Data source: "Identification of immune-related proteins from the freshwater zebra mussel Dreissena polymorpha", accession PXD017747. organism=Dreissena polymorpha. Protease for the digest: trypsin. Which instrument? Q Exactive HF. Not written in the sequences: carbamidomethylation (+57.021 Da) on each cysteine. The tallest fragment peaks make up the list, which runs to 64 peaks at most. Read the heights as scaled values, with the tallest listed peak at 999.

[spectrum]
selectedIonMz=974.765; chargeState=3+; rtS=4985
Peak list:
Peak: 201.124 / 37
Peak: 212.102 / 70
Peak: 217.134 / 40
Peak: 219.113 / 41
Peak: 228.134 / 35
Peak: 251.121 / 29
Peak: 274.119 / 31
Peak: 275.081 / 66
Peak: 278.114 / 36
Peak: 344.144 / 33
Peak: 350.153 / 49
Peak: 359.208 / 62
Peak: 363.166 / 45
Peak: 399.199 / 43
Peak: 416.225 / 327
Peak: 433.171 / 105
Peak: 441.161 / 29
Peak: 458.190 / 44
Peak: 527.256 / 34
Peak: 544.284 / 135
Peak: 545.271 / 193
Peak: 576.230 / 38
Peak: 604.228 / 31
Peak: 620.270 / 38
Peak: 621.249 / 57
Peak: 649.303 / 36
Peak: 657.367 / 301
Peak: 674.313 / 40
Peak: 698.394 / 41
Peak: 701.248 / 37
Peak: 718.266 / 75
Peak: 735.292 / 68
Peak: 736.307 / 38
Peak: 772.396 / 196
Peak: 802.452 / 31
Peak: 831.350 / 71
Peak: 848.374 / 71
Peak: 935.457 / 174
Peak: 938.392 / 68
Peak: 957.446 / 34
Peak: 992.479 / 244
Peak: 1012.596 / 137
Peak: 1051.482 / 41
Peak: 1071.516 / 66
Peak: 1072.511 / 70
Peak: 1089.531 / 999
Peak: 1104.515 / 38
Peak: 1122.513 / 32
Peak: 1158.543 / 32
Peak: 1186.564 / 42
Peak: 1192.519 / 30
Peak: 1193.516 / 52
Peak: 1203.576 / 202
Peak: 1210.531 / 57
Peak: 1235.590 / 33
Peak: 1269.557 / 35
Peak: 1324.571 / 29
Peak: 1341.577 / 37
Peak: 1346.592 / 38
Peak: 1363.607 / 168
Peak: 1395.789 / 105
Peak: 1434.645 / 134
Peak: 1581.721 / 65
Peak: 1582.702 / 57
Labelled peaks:
y3 +PSR 359.208
y4 +G 416.225
y5 +Q 544.284
y6 +L 657.367
y7 +D 772.396
y8 +Y 935.457
y9 +G 992.479
y10 +P 1089.531
y10²⁺ 545.271
y11 +N 1203.576
y12 +C 1363.607
y13 +A 1434.645
y14 +F 1581.721
b3 +LDD 344.144
b4 +N 458.190
b5 +Y 621.249
b6 +N 735.292
b7 +I 848.374
b11 1210.531
b12 +M 1341.577
y4-NH3 399.199
y5-NH3 527.256
y10-H2O 1071.516
y10-NH3 1072.511
y11-NH3 1186.564
y12-NH3 1346.592
b4-NH3 441.161
b5-NH3 604.228
b6-NH3 718.266
b7-NH3 831.350
b11-H2O 1192.519
b11-NH3 1193.516
a2 201.124
internal-NP 212.102
internal-FA 219.113
internal-NI 228.134
internal-CN 275.081
internal-NY 278.114
internal-FAM 350.153
internal-GSFA 363.166
internal-PGYD 433.171
internal-PGYDLQ 674.313
Potential peptides:
  LDDNYNIGSFAMFACNPGYDLQGPSR | very high, 99%
Backbone bonds with an ion: 18 of 25 | Protein match: Sushi, von Willebrand factor type A, EGF and pentraxin domain-containing protein 1 (DPMN_153624, A0A9D4J685) | Location: 96-121 | Species: Dreissena polymorpha | Observed mass: 2921.273 Da | Residues whose order the peaks leave open: L1-D3, G8-A11, P24-R26